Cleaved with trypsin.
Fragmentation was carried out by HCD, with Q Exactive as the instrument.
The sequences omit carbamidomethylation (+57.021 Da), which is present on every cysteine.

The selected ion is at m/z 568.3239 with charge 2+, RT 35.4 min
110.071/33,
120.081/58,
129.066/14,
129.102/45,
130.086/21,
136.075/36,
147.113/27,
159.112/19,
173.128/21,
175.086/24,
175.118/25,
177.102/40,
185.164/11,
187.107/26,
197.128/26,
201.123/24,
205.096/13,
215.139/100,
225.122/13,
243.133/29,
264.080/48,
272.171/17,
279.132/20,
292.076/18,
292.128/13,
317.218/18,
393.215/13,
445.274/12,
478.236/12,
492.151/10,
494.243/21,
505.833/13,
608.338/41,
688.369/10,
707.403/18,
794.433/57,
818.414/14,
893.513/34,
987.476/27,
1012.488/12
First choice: EIVSVYQGLK, high
Mods: none; Theoretical neutral mass: 1134.6285 Da; Share of listed intensity explained: 44%; Cleavages seen: 7 of 9
Fragment annotation:
110.071/33 n/a,
120.081/58 n/a,
129.066/14 n/a,
129.102/45 y1-H2O,
130.086/21 y1-NH3,
136.075/36 Y immonium,
147.113/27 y1,
159.112/19 n/a,
173.128/21 n/a,
175.086/24 n/a,
175.118/25 n/a,
177.102/40 n/a,
185.164/11 n/a,
187.107/26 n/a,
197.128/26 n/a,
201.123/24 n/a,
205.096/13 n/a,
215.139/100 a2,
225.122/13 b2-H2O,
243.133/29 b2,
264.080/48 n/a,
272.171/17 n/a,
279.132/20 n/a,
292.076/18 n/a,
292.128/13 n/a,
317.218/18 y3,
393.215/13 n/a,
445.274/12 y4,
478.236/12 n/a,
492.151/10 n/a,
494.243/21 n/a,
505.833/13 n/a,
608.338/41 y5,
688.369/10 n/a,
707.403/18 y6,
794.433/57 y7,
818.414/14 n/a,
893.513/34 y8,
987.476/27 n/a,
1012.488/12 n/a